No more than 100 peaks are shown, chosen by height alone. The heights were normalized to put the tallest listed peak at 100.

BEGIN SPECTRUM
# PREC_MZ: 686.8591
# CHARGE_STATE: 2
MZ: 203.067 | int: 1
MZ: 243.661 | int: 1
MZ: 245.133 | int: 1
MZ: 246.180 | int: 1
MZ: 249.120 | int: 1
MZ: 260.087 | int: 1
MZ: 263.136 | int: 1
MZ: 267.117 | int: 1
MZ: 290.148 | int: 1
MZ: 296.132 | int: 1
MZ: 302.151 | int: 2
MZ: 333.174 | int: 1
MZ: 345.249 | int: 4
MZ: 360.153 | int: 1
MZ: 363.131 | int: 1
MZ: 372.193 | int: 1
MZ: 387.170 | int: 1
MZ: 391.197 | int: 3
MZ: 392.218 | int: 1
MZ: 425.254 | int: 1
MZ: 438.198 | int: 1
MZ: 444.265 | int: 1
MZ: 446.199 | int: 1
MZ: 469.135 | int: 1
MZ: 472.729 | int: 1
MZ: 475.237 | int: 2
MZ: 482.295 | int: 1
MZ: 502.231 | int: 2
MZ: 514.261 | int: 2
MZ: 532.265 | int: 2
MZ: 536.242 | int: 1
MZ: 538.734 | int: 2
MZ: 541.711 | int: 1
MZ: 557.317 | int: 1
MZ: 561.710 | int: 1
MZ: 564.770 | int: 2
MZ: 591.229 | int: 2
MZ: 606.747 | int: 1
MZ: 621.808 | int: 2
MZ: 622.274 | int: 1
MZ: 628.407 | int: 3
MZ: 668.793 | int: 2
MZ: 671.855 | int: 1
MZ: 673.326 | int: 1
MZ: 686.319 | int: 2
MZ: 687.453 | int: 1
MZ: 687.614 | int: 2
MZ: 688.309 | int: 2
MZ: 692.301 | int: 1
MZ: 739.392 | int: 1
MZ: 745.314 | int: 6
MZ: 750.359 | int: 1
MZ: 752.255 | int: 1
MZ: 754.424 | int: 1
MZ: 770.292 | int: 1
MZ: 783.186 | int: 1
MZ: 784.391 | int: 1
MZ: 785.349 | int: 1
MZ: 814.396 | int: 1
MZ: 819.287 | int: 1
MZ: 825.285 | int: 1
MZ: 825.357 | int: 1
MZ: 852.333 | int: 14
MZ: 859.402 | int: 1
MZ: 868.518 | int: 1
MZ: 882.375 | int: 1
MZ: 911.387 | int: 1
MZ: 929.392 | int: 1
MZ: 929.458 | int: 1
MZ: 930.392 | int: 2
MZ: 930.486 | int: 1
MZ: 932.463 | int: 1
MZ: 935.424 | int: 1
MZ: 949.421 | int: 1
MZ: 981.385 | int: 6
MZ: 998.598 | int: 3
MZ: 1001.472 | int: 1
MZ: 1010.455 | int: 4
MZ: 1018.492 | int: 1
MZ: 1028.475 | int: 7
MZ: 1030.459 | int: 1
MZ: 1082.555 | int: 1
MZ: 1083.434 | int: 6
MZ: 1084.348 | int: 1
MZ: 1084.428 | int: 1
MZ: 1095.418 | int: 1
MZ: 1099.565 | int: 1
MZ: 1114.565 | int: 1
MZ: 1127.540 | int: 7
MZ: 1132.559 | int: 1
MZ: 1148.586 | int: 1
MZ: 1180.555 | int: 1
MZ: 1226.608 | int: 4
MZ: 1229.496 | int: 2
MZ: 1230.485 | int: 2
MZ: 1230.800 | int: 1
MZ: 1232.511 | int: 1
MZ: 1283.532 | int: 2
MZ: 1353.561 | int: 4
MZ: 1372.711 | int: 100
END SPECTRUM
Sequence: SGDDVRN(+0.98)PSVVVK
Conf.: fairly high
Competing matches: nothing close
Modifications: deamidation on N7; Matched intensity: 55%; Cleavages seen: 7 of 12; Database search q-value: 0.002; Organism: Homo sapiens; Neutral mass: 1371.704 Da; Residues the ladder does not order: S1-D3, V5-N7, P8-S9
Assignments: 246.180 [y2+], 345.249 [y3+], 628.407 [y6+], 998.598 [y9+], 557.317 [y10++], 260.087 [b3+], 745.314 [b7+], 929.392 [b9+], 1028.475 [b10+], 1127.540 [b11+], 1226.608 [b12+], 911.387 [b9-H2O+], 1010.455 [b10-H2O+], 1372.711 [precursor+]

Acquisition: Organism: Homo sapiens. The enzyme used for digestion was trypsin. Measurements were performed with timsTOF Pro as the instrument. These are deconvoluted peaks, so an ion of higher charge, the precursor included, can appear at its 1+ m/z.